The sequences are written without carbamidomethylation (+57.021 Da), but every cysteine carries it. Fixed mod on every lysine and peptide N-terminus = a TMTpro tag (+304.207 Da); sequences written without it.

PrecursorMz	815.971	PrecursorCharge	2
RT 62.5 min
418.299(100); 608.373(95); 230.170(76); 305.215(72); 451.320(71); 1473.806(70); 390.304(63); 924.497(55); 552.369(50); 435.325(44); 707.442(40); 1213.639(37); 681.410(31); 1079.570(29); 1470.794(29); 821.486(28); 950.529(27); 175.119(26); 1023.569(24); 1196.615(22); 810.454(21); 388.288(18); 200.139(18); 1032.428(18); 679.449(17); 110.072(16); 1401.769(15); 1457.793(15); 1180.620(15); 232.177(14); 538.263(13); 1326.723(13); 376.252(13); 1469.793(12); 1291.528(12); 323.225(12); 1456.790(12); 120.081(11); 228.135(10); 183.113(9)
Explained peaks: 451.320 is y1+, 552.369 is y2+, 681.410 is y3+, 810.454 is y4+, 924.497 is y5+, 1023.569 is y6+, 1213.639 is y7+, 418.299 is b1+, 608.373 is b2+, 707.442 is b3+, 821.486 is b4+, 950.529 is b5+, 1079.570 is b6+, 1180.620 is b7+, 1196.615 is y7-NH3+, 390.304 is a1+, 679.449 is a3+, 305.215 is cleaved tag
First choice: IW(+3.99)VNEETK (strong, 90%)
PTMs: oxidation to kynurenine on W2 | Formula: C61[13C]14H121N13[15N]4O22 | Monoisotopic mass: 1629.9223 Da | Cleavages seen: 7 of 7 | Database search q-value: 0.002 | From protein: Dipeptidyl peptidase 9 (DPP9, Q86TI2) | Residues: 504-511 | Order taken from the database: none

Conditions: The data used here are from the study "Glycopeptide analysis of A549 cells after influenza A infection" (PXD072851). Experimental condition: organism: Homo sapiens; influenza A virus; strain: A549; material: cells; fraction: F13. Proteins were cut into peptides with trypsin. Tandem mass spectra were obtained by HCD.